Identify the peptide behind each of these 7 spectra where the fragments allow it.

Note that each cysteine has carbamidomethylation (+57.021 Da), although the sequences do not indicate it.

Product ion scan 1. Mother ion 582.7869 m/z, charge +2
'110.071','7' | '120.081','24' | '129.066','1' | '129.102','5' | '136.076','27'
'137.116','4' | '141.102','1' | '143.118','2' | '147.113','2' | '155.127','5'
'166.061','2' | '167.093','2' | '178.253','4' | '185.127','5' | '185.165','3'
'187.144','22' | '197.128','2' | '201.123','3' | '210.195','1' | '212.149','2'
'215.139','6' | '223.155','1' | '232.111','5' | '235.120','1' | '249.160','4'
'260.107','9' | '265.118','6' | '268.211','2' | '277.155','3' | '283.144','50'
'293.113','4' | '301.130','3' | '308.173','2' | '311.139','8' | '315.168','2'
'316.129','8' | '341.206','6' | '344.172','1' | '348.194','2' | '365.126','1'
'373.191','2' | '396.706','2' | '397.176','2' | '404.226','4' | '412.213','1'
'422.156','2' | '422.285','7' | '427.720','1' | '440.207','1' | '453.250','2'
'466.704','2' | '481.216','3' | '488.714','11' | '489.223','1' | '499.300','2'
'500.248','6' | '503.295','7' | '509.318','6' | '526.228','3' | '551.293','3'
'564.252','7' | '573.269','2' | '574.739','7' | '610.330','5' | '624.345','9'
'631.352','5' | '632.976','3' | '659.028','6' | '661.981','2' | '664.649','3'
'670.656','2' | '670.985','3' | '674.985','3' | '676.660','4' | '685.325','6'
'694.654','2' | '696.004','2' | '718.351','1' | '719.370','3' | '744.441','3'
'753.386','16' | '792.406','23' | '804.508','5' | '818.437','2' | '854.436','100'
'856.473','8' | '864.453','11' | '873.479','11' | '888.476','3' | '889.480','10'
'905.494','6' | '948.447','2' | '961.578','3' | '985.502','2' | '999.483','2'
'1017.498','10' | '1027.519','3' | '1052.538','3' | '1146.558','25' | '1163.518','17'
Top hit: FYTEDSPGLK[+8.0142] 0.99
Peak labels: 120.08 = imm. F | 136.08 = imm. Y | 137.12 = y(1)-H2O | 155.13 = y(1) | 265.12 = int. YT | 268.21 = y(2) | 283.14 = a(2) | 311.14 = b(2) | 422.29 = y(4) | 427.72 = y(8)(2+) | 500.25 = y(9)-H2O(2+) | 509.32 = y(5) | 624.35 = y(6) | 753.39 = y(7) | 854.44 = y(8) | 999.48 = y(9)-H2O | 1017.50 = y(9)

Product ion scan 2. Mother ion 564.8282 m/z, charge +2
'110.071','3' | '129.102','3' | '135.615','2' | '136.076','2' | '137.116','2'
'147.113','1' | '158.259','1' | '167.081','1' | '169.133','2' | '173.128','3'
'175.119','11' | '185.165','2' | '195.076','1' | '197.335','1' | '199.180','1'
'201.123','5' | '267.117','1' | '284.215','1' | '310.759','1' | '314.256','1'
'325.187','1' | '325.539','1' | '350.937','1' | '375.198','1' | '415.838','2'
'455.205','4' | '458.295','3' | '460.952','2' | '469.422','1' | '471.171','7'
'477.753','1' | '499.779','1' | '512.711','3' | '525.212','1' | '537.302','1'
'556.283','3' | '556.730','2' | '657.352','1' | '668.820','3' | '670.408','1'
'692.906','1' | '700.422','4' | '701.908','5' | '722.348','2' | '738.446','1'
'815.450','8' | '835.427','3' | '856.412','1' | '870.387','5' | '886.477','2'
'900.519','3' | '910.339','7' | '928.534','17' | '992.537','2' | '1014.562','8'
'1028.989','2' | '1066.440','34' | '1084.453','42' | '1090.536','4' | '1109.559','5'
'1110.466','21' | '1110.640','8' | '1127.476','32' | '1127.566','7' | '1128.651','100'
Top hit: LSLDELHR[+10.0083]K[+8.0142] 0.60
Peak labels: 110.07 = imm. H | 137.12 = y(1)-H2O | 173.13 = a(2) | 201.12 = b(2) | 458.30 = y(3) | 700.42 = y(5) | 815.45 = y(6) | 928.53 = y(7) | 1128.65 = p

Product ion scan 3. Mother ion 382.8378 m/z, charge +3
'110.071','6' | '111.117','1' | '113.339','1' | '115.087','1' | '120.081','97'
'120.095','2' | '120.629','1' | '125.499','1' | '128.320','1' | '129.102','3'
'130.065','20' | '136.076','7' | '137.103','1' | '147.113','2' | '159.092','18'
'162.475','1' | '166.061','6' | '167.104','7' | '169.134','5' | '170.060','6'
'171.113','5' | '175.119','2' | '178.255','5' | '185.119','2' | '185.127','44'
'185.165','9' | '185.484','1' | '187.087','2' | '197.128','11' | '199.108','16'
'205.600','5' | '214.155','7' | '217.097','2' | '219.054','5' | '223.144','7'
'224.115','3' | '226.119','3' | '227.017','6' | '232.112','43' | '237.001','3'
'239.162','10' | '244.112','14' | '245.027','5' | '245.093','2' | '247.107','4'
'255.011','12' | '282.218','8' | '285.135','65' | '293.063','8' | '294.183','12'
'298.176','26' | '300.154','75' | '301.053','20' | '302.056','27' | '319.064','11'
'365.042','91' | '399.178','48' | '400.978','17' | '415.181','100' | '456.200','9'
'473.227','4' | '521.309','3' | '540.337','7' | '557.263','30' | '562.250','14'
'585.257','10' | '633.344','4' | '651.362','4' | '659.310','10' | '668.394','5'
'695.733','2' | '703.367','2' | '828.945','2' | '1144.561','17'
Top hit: FHNWFDDR[+10.0083] 0.99
Peak labels: 110.07 = imm. H | 120.08 = imm. F | 159.09 = imm. W | 185.13 = y(1) | 285.14 = b(2) | 300.15 = y(2) | 399.18 = b(3) | 415.18 = y(3) | 557.26 = a(4) | 562.25 = y(4) | 585.26 = b(4)

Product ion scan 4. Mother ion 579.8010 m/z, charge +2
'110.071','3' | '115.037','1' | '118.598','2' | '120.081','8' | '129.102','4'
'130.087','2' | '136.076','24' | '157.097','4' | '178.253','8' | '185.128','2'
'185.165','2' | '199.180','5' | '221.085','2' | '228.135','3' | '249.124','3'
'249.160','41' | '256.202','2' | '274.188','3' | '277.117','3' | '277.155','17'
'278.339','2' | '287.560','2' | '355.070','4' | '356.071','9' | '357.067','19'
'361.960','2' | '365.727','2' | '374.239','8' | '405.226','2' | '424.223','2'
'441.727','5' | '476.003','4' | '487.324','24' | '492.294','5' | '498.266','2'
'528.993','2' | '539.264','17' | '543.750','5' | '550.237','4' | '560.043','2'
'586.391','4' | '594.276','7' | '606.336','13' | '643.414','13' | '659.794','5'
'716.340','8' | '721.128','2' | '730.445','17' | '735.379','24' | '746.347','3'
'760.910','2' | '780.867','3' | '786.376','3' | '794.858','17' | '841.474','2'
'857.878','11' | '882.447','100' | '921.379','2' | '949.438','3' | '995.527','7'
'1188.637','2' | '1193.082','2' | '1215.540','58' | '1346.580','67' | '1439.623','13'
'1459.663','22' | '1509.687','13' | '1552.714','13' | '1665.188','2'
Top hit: YLR[+10.0083]AM[+15.9949]QANR[+10.0083] 0.95
Peak labels: 136.08 = imm. Y | 185.13 = y(1) | 249.16 = a(2) | 277.16 = b(2) | 441.73 = y(7)(2+) | 498.27 = y(4) | 716.34 = y(6) | 882.45 = y(7) | 995.53 = y(8)

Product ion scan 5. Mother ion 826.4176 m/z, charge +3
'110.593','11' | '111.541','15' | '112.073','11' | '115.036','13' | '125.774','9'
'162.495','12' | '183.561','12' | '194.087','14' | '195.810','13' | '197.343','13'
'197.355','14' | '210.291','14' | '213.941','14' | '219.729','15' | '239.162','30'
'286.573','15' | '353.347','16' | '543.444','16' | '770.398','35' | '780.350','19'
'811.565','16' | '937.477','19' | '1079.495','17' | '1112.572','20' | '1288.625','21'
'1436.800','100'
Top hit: none found

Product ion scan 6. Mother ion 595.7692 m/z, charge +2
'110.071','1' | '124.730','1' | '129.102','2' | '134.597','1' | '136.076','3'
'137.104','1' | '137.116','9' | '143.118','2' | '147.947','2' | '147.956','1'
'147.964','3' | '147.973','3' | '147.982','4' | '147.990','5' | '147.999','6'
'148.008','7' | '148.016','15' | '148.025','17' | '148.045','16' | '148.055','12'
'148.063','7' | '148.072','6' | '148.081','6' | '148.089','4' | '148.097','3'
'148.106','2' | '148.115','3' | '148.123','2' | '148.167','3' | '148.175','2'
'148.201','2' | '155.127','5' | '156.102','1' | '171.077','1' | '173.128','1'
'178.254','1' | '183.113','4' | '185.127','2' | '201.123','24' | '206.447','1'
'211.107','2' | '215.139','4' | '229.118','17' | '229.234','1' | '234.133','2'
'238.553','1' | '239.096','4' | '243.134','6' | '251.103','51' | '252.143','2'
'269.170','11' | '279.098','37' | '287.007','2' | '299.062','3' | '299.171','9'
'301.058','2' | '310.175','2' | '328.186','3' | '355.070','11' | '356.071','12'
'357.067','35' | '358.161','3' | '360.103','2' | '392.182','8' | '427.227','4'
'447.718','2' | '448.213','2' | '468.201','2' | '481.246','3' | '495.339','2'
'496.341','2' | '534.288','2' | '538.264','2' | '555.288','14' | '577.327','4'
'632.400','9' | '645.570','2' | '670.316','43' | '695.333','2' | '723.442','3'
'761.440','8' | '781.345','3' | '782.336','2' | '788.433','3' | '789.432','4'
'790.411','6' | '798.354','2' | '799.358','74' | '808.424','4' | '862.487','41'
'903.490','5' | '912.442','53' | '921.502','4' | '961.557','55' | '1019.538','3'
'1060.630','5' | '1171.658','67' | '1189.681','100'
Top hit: DYLEDQQGGR[+10.0083] 0.99
Peak labels: 136.08 = imm. Y | 185.13 = y(1) | 251.10 = a(2) | 279.10 = b(2) | 299.17 = y(3) | 358.16 = int. LED | 392.18 = b(3) | 427.23 = y(4) | 447.72 = y(8)-H2O(2+) | 448.21 = y(8)-NH3(2+) | 555.29 = y(5) | 670.32 = y(6) | 781.35 = y(7)-H2O | 782.34 = y(7)-NH3 | 799.36 = y(7) | 912.44 = y(8)

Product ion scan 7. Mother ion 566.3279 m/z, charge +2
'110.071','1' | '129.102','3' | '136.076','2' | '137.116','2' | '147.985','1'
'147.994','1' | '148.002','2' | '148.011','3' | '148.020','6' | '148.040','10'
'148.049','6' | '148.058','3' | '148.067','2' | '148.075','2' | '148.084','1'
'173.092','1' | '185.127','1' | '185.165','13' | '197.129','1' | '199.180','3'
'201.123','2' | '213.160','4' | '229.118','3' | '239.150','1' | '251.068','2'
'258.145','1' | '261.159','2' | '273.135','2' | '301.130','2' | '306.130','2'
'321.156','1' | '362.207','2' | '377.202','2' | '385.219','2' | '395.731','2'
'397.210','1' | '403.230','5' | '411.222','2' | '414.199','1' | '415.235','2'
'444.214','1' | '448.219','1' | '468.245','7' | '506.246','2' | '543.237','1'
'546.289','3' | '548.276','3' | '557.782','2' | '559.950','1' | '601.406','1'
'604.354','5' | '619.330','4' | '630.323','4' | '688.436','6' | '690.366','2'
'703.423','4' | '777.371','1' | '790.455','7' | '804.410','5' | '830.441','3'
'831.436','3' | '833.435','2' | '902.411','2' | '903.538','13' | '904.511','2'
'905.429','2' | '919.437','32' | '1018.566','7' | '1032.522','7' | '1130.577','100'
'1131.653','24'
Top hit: IDLSVK[+8.0142]PGER[+10.0083] 0.90
Peak labels: 185.13 = y(1) | 201.12 = a(2) | 229.12 = b(2) | 395.73 = y(7)(2+) | 411.22 = b(4)-H2O | 468.25 = y(4) | 604.35 = y(5) | 703.42 = y(6) | 790.46 = y(7) | 903.54 = y(8) | 1018.57 = y(9) | 1131.65 = p

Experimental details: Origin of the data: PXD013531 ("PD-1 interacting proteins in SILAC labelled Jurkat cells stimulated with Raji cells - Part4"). Organism(s): Homo sapiens. Jurkat-PD-1-OST cells mixed with SILAC heavy (Lys8/Arg10) Raji cells plus SEE, lysed in n-dodecyl-β-maltoside, Strep-Tactin affinity purification, trypsin digestion; Orbitrap Fusion Lumos HCD data-dependent acquisition. Protein digestion was performed with trypsin. Instrument for these spectra: Orbitrap Fusion Lumos. Fragments with a clear isotope pattern were recalculated as singly charged ions.